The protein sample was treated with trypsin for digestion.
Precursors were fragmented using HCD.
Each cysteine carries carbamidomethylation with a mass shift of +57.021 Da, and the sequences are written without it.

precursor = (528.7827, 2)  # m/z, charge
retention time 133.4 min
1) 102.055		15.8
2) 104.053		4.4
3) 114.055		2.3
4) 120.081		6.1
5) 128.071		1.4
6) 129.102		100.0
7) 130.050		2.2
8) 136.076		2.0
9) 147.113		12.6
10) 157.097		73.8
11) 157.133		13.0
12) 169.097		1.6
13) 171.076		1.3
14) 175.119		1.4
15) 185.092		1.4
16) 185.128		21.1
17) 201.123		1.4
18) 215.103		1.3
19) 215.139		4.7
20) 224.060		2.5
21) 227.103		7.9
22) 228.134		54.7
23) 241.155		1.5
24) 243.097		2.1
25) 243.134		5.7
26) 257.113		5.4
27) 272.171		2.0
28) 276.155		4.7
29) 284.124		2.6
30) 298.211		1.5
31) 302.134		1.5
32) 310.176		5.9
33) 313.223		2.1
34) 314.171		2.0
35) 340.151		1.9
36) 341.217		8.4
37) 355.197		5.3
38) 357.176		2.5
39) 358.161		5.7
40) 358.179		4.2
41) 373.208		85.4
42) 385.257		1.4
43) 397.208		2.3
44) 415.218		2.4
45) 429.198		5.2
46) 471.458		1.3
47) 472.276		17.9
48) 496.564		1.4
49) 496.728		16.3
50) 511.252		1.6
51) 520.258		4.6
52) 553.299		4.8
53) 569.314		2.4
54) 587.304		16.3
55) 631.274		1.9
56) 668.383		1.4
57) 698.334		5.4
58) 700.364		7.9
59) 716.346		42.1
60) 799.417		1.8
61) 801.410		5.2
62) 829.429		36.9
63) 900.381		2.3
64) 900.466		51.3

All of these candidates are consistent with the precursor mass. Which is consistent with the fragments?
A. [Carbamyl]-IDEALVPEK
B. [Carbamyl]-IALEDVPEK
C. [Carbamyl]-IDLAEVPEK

Candidate B.

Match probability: 0.99
Peaks accounted for: 147.11 y1 | 276.16 y2 | 373.21 y3 | 472.28 y4 | 587.30 y5 | 716.35 y6 | 829.43 y7 | 415.22 y7²⁺ | 900.47 y8 | 157.10 b1 | 228.13 b2 | 341.22 b3 | 355.20 y3-H2O | 698.33 y6-H2O | 129.10 a1 | 313.22 a3 | 157.13 AL-CO internal | 185.13 AL internal | 215.10 DV internal | 215.14 LE-CO internal | 227.10 PE internal | 243.13 LE internal | 314.17 ALE internal | 340.15 LED-H2O internal | 358.16 LED internal | 429.20 ALED internal | 102.06 imm. E